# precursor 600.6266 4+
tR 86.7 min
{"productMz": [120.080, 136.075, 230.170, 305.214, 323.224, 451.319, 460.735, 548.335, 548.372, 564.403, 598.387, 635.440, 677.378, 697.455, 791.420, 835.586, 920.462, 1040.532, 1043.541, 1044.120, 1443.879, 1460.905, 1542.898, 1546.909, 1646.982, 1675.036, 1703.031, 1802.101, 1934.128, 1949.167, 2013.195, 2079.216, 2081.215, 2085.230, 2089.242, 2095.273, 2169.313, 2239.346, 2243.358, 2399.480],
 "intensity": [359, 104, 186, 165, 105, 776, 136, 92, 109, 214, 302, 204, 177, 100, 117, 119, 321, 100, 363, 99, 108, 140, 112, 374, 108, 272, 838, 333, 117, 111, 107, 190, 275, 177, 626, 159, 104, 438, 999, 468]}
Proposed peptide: (+304.21)-K(+304.21)VLRPEELEVFK(+304.21), highly likely
PTMs: a TMTpro tag on the N-terminus, a TMTpro tag on K1 and a TMTpro tag on K12
Chemical formula: C93[13C]21H190N20[15N]6O28
Mass error: +0.1 ppm
Matched intensity: 39%
Bond coverage: 4 of 11
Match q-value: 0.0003
Protein match: Bifunctional methylenetetrahydrofolate dehydrogenase/cyclohydrolase, mitochondrial (Mthfd2, P18155)
Residues: 330-341
Order not fixed by the main ion series: K1-E7, L8-E9
Interpreted peaks: 120.080 = immonium F; 305.214 = cleaved tag; 451.319 = y1; 598.387 = y2; 697.455 = y3; 1443.879 = b7-NH3; 1460.905 = b7; 1675.036 = a9; 1703.031 = b9; 1802.101 = b10; 1949.167 = b11; 2399.480 = precursor

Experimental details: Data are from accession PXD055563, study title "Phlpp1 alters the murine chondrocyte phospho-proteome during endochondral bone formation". organism=Mus musculus. Sample details: material: chondrocytes; extract: total protein (unenriched); fraction: 02. Peptides were generated by digestion with trypsin. Acquired on Orbitrap Fusion Lumos.